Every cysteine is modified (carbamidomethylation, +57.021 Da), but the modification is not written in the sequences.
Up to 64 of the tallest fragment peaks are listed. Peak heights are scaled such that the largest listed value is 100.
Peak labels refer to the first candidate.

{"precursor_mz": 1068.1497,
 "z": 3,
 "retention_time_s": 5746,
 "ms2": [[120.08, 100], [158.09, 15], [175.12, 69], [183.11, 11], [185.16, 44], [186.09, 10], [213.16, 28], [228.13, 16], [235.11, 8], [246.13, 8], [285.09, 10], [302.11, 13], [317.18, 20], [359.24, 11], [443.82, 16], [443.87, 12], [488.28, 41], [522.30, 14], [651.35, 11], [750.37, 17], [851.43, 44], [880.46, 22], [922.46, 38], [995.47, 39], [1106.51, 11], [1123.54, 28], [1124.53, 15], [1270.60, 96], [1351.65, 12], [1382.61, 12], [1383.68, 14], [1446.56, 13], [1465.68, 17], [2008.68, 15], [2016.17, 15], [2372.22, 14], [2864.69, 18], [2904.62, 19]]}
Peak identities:
y1	175.12
y4	522.30
y5	651.35
y7	880.46
y9	1123.54
y10	1270.60
y11	1383.68
b2	186.09
b10	995.47
y5-18^2	317.18
y9-17	1106.51
a2	158.09
AY internal	235.11
DW internal	302.11
imm. F	120.08
Best match: NANSGAYAVFDWDFTCIFQDTQESLFR (prob. 0.90)
PTMs: only the fixed ones; Chemical formula: C144H200N36O46S; Monoisotopic mass: 3201.4138 Da; Precursor mass error: +4.2 ppm; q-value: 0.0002; Precursor neutral mass: 3201.427 Da; Order not fixed by the main ion series: N1-A2, N3-F10, D11-C16, Q19-D20, T21-Q22, S24-F26
Likely also present: VIFDMTGVTALNIASAMNGEELATFDELAR/3 at m/z 1067.20, with b2 213.16, y3 359.24, y4 488.28, y7 851.43, y8 922.46

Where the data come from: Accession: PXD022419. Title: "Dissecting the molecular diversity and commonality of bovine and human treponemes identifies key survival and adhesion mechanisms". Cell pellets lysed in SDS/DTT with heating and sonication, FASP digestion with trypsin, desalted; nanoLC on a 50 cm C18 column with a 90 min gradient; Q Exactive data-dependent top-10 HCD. The sample: material: cell pellet. Cleavage enzyme: trypsin. Acquired on Q Exactive.